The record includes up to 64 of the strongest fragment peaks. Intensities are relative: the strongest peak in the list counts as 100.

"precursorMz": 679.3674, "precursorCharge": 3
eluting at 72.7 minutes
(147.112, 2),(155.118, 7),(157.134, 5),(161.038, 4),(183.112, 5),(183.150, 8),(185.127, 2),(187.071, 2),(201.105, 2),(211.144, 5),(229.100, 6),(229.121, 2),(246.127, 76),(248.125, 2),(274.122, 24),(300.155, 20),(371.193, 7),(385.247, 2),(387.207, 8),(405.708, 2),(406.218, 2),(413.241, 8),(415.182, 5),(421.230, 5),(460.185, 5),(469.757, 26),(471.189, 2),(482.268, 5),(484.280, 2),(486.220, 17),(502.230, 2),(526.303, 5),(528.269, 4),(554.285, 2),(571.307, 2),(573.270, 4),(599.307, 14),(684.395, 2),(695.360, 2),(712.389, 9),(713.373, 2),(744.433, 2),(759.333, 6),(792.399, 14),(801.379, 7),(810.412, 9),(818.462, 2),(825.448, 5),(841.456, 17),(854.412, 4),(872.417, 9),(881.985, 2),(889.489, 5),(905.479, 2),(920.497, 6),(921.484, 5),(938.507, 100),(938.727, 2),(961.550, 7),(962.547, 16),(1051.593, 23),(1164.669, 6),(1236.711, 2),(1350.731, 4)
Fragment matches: y1 at 147.112 | int. AL-CO at 157.134 | int. LP-CO at 183.150 | int. AL at 185.127 | int. DA at 187.071 | int. LP at 211.144 | a2 at 246.127 | b2 at 274.122 | y5-NH3++ at 300.155 | int. ALDA at 371.193 | b3 at 387.207 | int. LIDA at 413.241 | int. DALD at 415.182 | y7++ at 421.230 | y8++ at 469.757 | b4 at 502.230 | y9++ at 526.303 | b5 at 573.270 | y5-NH3 at 599.307 | b7 at 801.379 | y15++ at 825.448 | y7 at 841.456 | b8-H2O at 854.412 | b8 at 872.417 | y16++ at 881.985 | y8-H2O at 920.497 | y8-NH3 at 921.484 | y8 at 938.507 | y9 at 1051.593 | y10 at 1164.669 | y12 at 1350.731
Proposed peptide: C[+57.0215]LIDALDAILPPQRPTDK
Estimated probability: 99%
Elemental formula: C89H150N24O28S
Calculated monoisotopic mass: 2035.0772 Da
Error: +1.5 ppm
Protein: Elongation factor 1-alpha 2 (eEF1alpha2, P05303)
Species: Drosophila melanogaster

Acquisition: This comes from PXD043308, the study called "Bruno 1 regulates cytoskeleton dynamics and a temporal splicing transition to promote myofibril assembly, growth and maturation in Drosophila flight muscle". In terms of species, the sample is from Drosophila melanogaster. Sample details: material: flight muscle. Digestion: trypsin. For these measurements the instrument was Q Exactive HF and fragmentation was done by HCD.